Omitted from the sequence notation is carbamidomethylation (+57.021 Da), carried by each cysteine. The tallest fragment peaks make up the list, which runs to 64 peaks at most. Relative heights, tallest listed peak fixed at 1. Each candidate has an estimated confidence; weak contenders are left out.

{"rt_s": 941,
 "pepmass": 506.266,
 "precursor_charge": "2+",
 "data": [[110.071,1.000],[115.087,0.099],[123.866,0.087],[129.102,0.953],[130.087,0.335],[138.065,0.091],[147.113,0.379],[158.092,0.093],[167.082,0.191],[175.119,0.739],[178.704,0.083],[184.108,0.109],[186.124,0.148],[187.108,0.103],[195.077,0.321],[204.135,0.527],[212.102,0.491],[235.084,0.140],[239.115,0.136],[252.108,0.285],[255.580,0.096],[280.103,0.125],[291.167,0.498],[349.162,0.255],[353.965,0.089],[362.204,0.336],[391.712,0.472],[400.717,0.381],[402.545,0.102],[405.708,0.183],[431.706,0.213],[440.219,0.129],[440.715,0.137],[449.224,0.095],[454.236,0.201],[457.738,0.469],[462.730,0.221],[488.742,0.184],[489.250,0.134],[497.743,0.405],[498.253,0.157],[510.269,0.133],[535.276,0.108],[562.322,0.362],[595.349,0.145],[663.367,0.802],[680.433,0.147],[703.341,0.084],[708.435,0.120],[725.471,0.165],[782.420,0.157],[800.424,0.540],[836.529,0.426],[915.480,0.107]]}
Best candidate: PNHTSLASGK
Estimated confidence: 99%
PTMs: none; Chemical formula: C42H70N14O15; Theoretical neutral mass: 1010.5145 Da; Observed mass: 1010.517 Da; Peptide ends: one end was not made by the enzyme; Residues the ladder does not order: S5-L6
Fragment assignments: y(1) 147.11; y(2) 204.14; y(3) 291.17; y(4) 362.20; y(6) 562.32; y(7) 663.37; y(8) 800.42; y(8)^2 400.72; y(9)^2 457.74; b(2) 212.10; b(3) 349.16; y(1)-H2O 129.10; y(1)-NH3 130.09; y(2)-H2O 186.12; y(2)-NH3 187.11; y(8)-H2O 782.42; y(8)-H2O^2 391.71; y(9)-NH3^2 449.22; b(2)-NH3 195.08; a(2) 184.11; int(HT) 239.12; int(NH) 252.11; immonium H 110.07

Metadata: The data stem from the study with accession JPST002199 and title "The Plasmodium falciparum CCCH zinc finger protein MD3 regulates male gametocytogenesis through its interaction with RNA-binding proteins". Conditions of this sample: organism: Plasmodium falciparum. Protein digestion was performed with trypsin. Fragmentation type: HCD.